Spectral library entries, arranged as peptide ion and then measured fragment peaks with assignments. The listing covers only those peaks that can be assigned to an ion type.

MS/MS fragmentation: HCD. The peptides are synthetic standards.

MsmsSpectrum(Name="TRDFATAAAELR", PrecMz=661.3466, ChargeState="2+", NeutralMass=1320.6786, Mz=[120.081,158.092,175.119,241.130,258.156,271.177,288.203,356.156,373.184,417.708,488.284,559.321,602.316,610.821,630.356,652.342,652.839,731.403,763.372,802.441,834.412,877.453,905.449,949.511,1006.501,1034.490,1046.518,1064.537,1119.577,1147.576], rel_int=[6,9,39,21,12,12,100,12,19,8,4,10,7,8,16,20,22,21,11,19,12,6,15,25,21,78,8,39,4,11], annotation=["immonium F","y1-NH3","y1","b2-NH3","b2","y2-NH3","y2","b3-NH3","b3","b8^2","y4","y5","y11-NH3^2","y11^2","y6","precursor-H2O^2","precursor-NH3^2","y7","b7","y8","b8","a9","b9","y9","a10","b10","y10-H2O","y10","a11","b11"])
P(correct): 99%